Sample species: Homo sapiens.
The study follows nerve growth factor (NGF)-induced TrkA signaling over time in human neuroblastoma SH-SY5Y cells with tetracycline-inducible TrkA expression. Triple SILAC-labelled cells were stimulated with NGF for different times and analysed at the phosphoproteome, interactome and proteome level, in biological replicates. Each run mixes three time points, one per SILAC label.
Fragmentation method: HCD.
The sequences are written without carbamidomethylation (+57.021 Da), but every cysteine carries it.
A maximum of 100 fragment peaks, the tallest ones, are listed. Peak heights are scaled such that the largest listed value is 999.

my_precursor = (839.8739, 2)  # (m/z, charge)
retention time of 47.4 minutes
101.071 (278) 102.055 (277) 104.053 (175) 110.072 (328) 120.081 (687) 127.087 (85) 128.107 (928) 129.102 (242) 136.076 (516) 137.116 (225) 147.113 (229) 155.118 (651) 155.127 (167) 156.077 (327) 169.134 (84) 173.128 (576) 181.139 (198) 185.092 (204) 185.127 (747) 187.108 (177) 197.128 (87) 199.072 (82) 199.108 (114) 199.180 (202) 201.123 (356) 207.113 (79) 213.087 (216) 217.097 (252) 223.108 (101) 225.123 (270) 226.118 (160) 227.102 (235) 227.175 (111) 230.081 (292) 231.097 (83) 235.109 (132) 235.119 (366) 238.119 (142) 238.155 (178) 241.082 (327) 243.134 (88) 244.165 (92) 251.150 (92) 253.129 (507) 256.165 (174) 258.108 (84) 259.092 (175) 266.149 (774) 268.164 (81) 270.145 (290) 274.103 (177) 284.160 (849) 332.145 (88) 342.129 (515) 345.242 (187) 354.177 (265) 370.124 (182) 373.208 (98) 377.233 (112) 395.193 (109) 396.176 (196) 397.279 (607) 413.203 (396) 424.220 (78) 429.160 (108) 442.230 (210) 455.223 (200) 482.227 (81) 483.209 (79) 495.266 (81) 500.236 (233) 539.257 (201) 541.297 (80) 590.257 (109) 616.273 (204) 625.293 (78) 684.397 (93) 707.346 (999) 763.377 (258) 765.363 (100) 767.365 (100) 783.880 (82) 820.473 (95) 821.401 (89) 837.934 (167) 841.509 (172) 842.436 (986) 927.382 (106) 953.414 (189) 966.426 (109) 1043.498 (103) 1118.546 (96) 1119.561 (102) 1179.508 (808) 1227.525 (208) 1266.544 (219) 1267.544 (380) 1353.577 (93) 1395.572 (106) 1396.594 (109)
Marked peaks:
ion	m/z
y1	156.077
y2	253.129
y3	354.177
y5	539.257
y7	707.346
y9	953.414
y11	1179.508
y11(2+)	590.257
y12	1266.544
y13	1395.572
b2	284.160
b3	413.203
b4	500.236
y2-H2O	235.119
b2-H2O	266.149
b3-H2O	395.193
b3-NH3	396.176
b4-NH3	483.209
a1	128.107
a2	256.165
internal PAG	226.118
internal PED	342.129
internal SPED	429.160
internal PAGQT	455.223
immonium Q	101.071
immonium E	102.055
immonium M	104.053
immonium H	110.072
Likeliest peptide: [Acetyl]-LQESPEDMPAGQTPH (99%)
Mods: acetylation on the N-terminus; Theoretical neutral mass: 1677.7305 Da; Precursor mass error: +1.7 ppm; Bonds covered: 9 of 14; Protein: DNA replication licensing factor MCM4 (MCM4, P33991); Taxon: Homo sapiens; Precursor neutral mass: 1677.733 Da